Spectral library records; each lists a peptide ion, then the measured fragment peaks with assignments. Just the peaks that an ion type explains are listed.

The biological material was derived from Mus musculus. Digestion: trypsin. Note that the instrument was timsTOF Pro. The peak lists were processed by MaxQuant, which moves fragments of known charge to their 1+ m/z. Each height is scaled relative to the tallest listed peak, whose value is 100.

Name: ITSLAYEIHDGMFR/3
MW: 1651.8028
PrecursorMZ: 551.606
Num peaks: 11
510.249 100 y4
611.266 14 y10-NH3²⁺
619.780 21 y10²⁺
625.271 13 y5
762.336 91 y6
863.481 45 a8
875.422 22 y7
891.468 16 b8
1004.463 18 y8
1167.514 44 y9
1238.577 21 y10
Confidence: 99%